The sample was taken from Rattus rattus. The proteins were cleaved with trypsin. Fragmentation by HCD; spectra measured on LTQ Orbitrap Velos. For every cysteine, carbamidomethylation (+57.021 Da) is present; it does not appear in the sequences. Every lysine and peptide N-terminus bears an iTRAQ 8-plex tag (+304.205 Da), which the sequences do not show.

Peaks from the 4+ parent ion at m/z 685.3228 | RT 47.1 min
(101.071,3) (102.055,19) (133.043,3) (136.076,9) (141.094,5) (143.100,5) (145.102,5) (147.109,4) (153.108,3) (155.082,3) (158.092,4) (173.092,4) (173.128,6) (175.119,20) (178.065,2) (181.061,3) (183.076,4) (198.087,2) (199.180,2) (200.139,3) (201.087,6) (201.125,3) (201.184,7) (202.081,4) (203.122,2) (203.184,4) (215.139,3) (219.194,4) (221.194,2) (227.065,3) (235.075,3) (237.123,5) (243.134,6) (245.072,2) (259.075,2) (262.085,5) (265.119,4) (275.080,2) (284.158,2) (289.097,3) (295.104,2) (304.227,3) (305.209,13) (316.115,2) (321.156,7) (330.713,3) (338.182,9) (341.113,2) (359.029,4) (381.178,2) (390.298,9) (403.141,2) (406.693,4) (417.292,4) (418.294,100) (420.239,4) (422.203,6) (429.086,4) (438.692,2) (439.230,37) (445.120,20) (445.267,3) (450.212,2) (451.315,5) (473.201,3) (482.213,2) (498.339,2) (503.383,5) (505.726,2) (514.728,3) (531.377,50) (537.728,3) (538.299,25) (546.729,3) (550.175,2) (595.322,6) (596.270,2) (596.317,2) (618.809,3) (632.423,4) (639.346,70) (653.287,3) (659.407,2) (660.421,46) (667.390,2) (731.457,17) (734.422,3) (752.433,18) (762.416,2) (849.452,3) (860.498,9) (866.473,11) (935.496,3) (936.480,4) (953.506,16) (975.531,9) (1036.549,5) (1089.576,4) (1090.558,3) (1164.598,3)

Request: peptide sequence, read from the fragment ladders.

The precursor's neutral mass is 2737.262 Da, given m/z 685.3228 and charge 4+.

y ions read from the C-terminal end; the starting point is water plus a proton (19.018):
y1 175.119: +156.101 = R
y2 338.182: +163.063 = Y
y3 439.230: +101.048 = T
y4 538.299: +99.069 = V
y5 639.346: +101.047 = T
y6 752.433: +113.087 = L/I
y7 866.473: +114.040 = N
y8 953.506: +87.033 = S
Interval from the last y ion to the full peptide (MH+): 1784.76 = unidentified residues

b ladder (N-terminus first), start = proton (1.007):
b1 418.294: +417.287 = L/I with the terminal +304.21
b2 531.377: +113.083 = L/I
b3 660.421: +129.044 = E
b4 731.457: +71.036 = A
b5 860.498: +129.041 = E
b6 975.531: +115.033 = D
b7 1089.576: +114.045 = N

Across the two ladders, b 1089.576 to the complement of y 953.506: 696.19 = unidentified residues

Result: LLEAEDN(696.19 Da)SNLTVTYR, incomplete where a mass is shown. L = Leu or Ile.

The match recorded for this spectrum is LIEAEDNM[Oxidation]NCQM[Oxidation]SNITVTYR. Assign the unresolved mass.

The gap of 696.19 is M[Oxidation]NC[Carbamidomethyl]QM[Oxidation], calculated 696.203.
The whole peptide comes to 2737.266 Da, against 2737.262 measured.

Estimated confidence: high, 99%
Ions assigned:
175.119	y1 +R
338.182	y2 +Y
439.230	y3 +T
538.299	y4 +V
639.346	y5 +T
752.433	y6 +I
866.473	y7 +N
953.506	y8 +S
418.294	b1 +L
531.377	b2 +I
660.421	b3 +E
731.457	b4 +A
860.498	b5 +E
975.531	b6 +D
1089.576	b7 +N
158.092	y1-NH3
321.156	y2-NH3
422.203	y3-NH3
734.422	y6-H2O
849.452	y7-NH3
935.496	y8-H2O
936.480	y8-NH3
1036.549	y9-CH4SO
1164.598	y10-CH4SO
390.298	a1
503.383	a2
632.423	a3
173.092	int. EA-CO
173.128	int. TV-CO
183.076	int. EA-H2O
201.087	int. EA
201.125	int. TV
202.081	int. SN
215.139	int. IT
227.065	int. ED-H2O
235.075	int. M[Oxidation]S
237.123	int. TY-CO
243.134	int. IE
245.072	int. ED
262.085	int. NM[Oxidation]
265.119	int. TY
275.080	int. NC
289.097	int. CQ
316.115	int. AED
403.141	int. NCQ
550.175	int. M[Oxidation]NCQ
101.071	imm(Q)
102.055	imm(E)
133.043	imm(C(cam))
136.076	imm(Y)
305.209	tag ion